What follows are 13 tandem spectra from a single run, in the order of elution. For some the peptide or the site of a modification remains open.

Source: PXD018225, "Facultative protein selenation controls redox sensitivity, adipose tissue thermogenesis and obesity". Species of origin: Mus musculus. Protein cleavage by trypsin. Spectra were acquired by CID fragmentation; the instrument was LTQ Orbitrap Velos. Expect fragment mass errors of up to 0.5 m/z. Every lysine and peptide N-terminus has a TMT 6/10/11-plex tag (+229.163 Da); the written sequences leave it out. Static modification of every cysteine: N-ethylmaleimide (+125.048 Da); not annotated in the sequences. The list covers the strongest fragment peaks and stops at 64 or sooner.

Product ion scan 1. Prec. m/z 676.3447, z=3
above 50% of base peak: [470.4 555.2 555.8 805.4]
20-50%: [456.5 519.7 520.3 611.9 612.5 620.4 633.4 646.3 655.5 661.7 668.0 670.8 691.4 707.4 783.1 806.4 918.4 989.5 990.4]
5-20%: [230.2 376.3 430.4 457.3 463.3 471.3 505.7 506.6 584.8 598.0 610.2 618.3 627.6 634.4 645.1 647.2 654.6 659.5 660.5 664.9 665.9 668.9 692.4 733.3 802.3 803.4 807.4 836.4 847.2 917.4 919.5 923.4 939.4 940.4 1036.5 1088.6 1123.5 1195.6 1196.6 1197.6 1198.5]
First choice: CGETGHVAINCSK
Probability correct: 99%
Matched intensity: 43%
Backbone bonds with an ion: 8 of 12
Peak assignments:
376.3: y1+
430.4: a1+
463.3: y2+
470.4: b6++
519.7: b7++
555.2: b8++
611.9: b9++
691.4: y3+
783.1: b11++
802.3: b5+
803.4: b5+ 13C
805.4: y4+
806.4: y4+ 13C
918.4: y5+
919.5: y5+ 13C
939.4: b6+
989.5: y6+
990.4: y6+ 13C
1088.6: y7+

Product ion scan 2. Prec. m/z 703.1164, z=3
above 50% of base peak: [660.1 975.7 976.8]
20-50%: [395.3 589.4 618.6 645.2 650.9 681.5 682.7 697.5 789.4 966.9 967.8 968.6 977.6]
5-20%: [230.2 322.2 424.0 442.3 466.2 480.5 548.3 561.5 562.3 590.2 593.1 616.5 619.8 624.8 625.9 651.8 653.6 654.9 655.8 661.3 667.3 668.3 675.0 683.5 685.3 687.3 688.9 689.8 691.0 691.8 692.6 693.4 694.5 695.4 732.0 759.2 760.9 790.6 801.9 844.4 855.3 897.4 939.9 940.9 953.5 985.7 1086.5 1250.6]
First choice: KSDGIYIINLKR
Probability correct: 99%
Matched intensity: 26%
Backbone bonds with an ion: 8 of 11
Peak assignments:
395.3: b3++
424.0: b4++
480.5: b5++
562.3: b6++
618.6: b7++
645.2: b11+++ or y3+
660.1: y9++
675.0: b8++
697.5: precursor-H2O+++
732.0: b9++
760.9: y11++
789.4: b3+
790.6: b3+ 13C
985.7: y6+

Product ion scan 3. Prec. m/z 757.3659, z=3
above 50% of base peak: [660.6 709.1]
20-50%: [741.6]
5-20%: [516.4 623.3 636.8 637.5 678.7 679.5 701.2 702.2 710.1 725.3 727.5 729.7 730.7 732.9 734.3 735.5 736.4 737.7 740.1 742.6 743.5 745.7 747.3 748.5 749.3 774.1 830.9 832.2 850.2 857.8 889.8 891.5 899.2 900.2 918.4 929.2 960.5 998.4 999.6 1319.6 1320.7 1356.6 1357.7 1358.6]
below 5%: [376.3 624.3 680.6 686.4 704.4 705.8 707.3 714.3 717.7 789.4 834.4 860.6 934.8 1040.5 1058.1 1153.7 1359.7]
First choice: ELNDMQAQLVEECTHR
Probability correct: 90%
Matched intensity: 14%
Backbone bonds with an ion: 6 of 15
Peak assignments:
516.4: b7++
623.3: y4-H2O+
624.3: y4-H2O+ 13C
636.8: b9++
686.4: b10++
701.2: b4+
832.2: b5+
899.2: y6+
900.2: y6+ 13C
960.5: b6+
998.4: y7+

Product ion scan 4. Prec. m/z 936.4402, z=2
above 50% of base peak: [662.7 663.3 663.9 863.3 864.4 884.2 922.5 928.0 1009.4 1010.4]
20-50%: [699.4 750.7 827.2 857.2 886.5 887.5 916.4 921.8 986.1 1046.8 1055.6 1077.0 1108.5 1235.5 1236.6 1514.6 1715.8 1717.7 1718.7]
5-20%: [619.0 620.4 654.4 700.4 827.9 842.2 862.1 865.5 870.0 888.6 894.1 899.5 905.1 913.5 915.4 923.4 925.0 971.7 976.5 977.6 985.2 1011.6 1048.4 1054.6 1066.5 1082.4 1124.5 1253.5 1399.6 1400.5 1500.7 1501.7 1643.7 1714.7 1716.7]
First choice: ENFQDLMQYCAR
Probability correct: 90%
Matched intensity: 13%
Backbone bonds with an ion: 6 of 11
Peak assignments:
620.4: b3+
863.3: b5+
976.5: b6+
1009.4: y7+
1124.5: y8+
1235.5: b8+
1399.6: y10+
1400.5: y10+ 13C

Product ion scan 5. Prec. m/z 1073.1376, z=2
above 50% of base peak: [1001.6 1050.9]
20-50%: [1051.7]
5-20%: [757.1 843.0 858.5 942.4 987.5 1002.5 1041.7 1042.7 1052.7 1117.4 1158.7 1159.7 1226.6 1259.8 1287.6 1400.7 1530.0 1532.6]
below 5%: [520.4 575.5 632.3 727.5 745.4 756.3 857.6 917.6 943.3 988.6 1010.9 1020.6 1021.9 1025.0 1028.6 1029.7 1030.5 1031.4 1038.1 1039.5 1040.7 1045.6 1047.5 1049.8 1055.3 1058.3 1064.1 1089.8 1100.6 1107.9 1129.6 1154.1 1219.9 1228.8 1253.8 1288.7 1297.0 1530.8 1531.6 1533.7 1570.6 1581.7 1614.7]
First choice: DSVTILELQTQLAQK
Probability correct: 90%
Matched intensity: 13%
Backbone bonds with an ion: 7 of 14
Peak assignments:
632.3: b4+
727.5: b5-H2O+
745.4: b5+
857.6: y13++
858.5: b6+
917.6: y6+
987.5: b7+
988.6: b7+ 13C
1028.6: y7-NH3+
1045.6: y7+
1064.1: precursor-H2O++
1100.6: b8+
1158.7: y8+
1228.8: b9+
1400.7: y10+

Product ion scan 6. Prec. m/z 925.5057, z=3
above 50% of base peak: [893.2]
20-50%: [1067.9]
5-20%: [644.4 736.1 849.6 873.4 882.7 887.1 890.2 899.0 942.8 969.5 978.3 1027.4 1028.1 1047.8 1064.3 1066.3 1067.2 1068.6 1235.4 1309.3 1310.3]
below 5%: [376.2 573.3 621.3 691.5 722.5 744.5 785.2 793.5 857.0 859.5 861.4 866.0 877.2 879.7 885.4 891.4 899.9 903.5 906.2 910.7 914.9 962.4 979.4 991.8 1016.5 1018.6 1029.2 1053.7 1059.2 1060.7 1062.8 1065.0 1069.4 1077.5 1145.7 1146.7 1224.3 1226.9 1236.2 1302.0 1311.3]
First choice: VLSDSGKPVEVQVSAVWNDMR
Probability correct: 90%
Matched intensity: 21%
Backbone bonds with an ion: 6 of 20
Peak assignments:
644.4: b4+
736.1: b10++
849.6: b12++
873.4: y7-H2O+
890.2: b13-H2O++
899.0: b13++
978.3: b15++ or y8+
1066.3: y17++
1077.5: y9+
1145.7: b7+
1235.4: b19++

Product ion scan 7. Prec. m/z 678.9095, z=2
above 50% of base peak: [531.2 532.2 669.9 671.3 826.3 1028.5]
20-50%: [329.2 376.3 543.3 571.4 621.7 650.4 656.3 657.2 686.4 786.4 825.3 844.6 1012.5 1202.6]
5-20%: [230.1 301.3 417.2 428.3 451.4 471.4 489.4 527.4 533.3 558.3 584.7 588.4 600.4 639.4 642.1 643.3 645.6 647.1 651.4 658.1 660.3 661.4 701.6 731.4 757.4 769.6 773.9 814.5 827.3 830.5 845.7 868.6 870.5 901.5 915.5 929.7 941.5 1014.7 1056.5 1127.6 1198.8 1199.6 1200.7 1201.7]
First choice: VLEDALAAIGR
Probability correct: 99%
Matched intensity: 31%
Backbone bonds with an ion: 8 of 10
Peak assignments:
301.3: a1+
329.2: b1+
543.3: a3+
571.4: b3+
600.4: y6+
669.9: precursor-H2O++
671.3: y7+
686.4: b4+
757.4: b5+
786.4: y8+
870.5: b6+
915.5: y9+
941.5: b7+
1012.5: b8+
1028.5: y10+

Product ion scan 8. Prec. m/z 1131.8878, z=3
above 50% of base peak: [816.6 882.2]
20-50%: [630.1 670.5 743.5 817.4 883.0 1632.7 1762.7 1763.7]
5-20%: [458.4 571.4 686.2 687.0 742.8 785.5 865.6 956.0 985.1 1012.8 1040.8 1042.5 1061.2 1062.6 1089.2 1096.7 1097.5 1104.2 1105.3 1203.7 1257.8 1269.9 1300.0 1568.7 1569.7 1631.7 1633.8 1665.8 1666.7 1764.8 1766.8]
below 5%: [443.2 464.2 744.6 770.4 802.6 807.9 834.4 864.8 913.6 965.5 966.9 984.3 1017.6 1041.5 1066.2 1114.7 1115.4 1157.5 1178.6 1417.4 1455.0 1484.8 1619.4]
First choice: RTPADDEEDILFPPPTLTDEDFSPFGSR
Probability correct: 90%
Matched intensity: 38%
Backbone bonds with an ion: 8 of 27
Peak assignments:
630.1: b9++
686.2: y12++ or b10++
742.8: b11++
770.4: b5+
816.6: b12++
882.2: y16++
913.6: b14++
1012.8: b16++
1041.5: y9+
1484.8: b11+
1568.7: y14+
1569.7: y14+ 13C
1631.7: b12+
1665.8: y15+
1762.7: y16+

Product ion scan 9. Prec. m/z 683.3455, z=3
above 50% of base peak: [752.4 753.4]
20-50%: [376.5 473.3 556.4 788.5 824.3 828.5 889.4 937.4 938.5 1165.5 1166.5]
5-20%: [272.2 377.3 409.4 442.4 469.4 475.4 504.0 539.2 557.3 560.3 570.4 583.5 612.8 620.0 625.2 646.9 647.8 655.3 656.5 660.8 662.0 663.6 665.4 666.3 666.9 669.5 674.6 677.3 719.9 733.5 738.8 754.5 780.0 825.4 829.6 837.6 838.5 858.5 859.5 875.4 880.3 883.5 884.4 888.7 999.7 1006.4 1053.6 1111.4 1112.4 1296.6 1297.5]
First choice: QGFDFLCMPVFHPR
Probability correct: 99%
Matched intensity: 51%
Backbone bonds with an ion: 7 of 13
Peak assignments:
272.2: y2+
376.5: y6++
442.4: y7++
539.2: y4-NH3+
556.4: y8++ or y4+
583.5: b7++
612.8: y9++
655.3: y5+
677.3: b4+
752.4: y6+
753.4: y6+ 13C
824.3: b5+
825.4: b5+ 13C
883.5: y7+
889.4: b12++
937.4: b6+ or b13++
1111.4: y8+
1112.4: y8+ 13C
1165.5: b7+
1166.5: b7+ 13C
1296.6: b8+

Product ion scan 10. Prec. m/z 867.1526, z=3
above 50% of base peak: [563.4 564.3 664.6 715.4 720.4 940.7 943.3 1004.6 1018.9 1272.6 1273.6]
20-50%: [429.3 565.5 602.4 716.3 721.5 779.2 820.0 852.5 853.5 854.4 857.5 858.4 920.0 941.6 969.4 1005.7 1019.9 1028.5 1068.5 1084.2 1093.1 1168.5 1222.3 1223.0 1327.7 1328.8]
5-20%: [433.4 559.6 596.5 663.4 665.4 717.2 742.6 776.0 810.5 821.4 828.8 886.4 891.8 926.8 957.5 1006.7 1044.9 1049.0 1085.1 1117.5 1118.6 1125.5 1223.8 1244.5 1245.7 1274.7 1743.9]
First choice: WEGLPQQGFPIIFHGVMGK
Probability correct: 99%
Matched intensity: 67%
Backbone bonds with an ion: 13 of 18
Peak assignments:
429.3: y6++
433.4: y2+
563.4: b8++
564.3: y3+
565.5: y3+ 13C
602.4: b3+
663.4: y4+
664.6: y10++
715.4: b4+
716.3: b4+ 13C
720.4: y5+
721.5: y5+ 13C
857.5: y6+
940.7: b14++
943.3: y15++
969.4: b15++
1004.6: y7+
1005.7: y7+ 13C
1018.9: b16++
1028.5: y17++
1068.5: b7+
1084.2: b17++
1117.5: y8+
1118.6: y8+ 13C
1125.5: b8+
1272.6: b9+
1273.6: b9+ 13C
1327.7: y10+
1328.8: y10+ 13C

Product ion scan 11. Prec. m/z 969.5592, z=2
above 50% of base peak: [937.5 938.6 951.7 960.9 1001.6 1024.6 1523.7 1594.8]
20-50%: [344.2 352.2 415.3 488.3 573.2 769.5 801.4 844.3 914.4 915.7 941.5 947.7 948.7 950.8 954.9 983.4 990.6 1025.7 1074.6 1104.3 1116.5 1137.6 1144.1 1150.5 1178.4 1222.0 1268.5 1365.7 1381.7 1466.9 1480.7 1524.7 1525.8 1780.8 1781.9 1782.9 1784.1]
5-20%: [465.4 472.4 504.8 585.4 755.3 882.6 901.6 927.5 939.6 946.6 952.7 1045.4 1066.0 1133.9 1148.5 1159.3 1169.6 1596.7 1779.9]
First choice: NAGTCLSPAVIVGLLR
Probability correct: 99%
Matched intensity: 48%
Backbone bonds with an ion: 11 of 15
Peak assignments:
344.2: b1+
415.3: b2+
472.4: b3+
573.2: b4+
769.5: y7+
801.4: b5+
914.4: b6+
937.5: y9+
960.9: precursor-H2O++
983.4: b7-H2O+
1001.6: b7+
1024.6: y10+
1025.7: y10+ 13C
1137.6: y11+
1169.6: b9+
1268.5: b10+
1365.7: y12+
1381.7: b11+
1466.9: y13+
1480.7: b12+
1523.7: y14+
1524.7: y14+ 13C
1594.8: y15+

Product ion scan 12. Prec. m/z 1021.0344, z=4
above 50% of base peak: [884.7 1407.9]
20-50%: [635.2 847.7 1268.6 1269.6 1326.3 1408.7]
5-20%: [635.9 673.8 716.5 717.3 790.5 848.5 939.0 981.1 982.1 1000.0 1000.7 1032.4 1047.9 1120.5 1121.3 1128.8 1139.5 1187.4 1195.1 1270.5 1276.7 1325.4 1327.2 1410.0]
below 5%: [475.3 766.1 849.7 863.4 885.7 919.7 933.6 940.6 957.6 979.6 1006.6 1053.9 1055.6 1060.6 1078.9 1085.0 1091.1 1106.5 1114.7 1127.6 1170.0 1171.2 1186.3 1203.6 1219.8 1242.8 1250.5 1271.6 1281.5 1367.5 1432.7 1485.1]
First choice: GFFNALHSELGQYPGITFCNVYPGPVQSDIVK
Probability correct: 90%
Matched intensity: 21%
Backbone bonds with an ion: 7 of 31
Peak assignments:
475.3: y2+
635.2: y10++
716.5: y11++
790.5: y5+
847.7: b13++
981.1: b16++
1000.7: y7-NH3+
1114.7: y8+
1195.1: y19++
1268.6: y10+

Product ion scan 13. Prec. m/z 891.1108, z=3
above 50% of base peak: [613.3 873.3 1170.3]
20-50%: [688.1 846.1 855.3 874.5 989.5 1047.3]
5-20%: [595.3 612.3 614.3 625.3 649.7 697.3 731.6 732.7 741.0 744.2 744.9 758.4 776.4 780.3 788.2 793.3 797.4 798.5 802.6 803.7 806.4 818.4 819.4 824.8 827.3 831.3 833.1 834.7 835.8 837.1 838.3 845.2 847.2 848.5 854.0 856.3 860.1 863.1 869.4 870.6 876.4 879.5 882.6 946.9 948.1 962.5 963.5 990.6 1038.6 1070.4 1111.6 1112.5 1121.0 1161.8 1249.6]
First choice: LCDFGVSGQLIDSMANSFVGTR
Probability correct: 60%
Peak assignments:
780.3: y7+
989.5: b6+
990.6: b6+ 13C
1170.3: b19++